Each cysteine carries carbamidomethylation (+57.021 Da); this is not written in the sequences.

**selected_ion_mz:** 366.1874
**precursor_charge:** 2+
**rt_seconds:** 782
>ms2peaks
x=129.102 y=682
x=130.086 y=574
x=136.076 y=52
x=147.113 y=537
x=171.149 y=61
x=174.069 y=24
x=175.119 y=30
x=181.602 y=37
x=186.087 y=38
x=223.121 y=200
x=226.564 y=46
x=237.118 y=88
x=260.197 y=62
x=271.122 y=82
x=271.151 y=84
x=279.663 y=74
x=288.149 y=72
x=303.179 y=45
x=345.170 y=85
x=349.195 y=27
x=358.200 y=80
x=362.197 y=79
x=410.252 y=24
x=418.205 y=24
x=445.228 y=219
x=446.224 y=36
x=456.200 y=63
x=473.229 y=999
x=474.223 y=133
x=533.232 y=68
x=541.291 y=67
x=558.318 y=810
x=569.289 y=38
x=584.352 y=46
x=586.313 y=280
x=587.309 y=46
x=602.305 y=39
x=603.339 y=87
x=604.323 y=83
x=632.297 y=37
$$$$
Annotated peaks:
- y1 +R, 175.119
- y3 +AG, 303.179
- y4 +D, 418.205
- y5 +D, 533.232
- y6 +V, 632.297
- a2, 171.149
Best hit: VVDDAGR, probability 0.85
PTMs: none | Molecular formula: C29H50N10O12 | Error: -1.0 ppm | Explained intensity: 4% | Bonds covered: 5 of 6 | Source protein: ABC-type Fe3+-hydroxamate transport system, periplasmic component (Ferpe_0795, H9UBL8) | Taxon: Fervidobacterium pennivorans | Neutral mass: 730.360 Da | Cleavage: one end was not made by the enzyme

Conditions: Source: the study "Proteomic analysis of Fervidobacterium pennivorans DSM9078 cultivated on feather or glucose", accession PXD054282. Sampled organism(s): Fervidobacterium pennivorans DSM 9078. Sample conditions: strain: DSM 9078; genome: CP003260. Digestion: trypsin. Analysis was carried out on Orbitrap Exploris 480.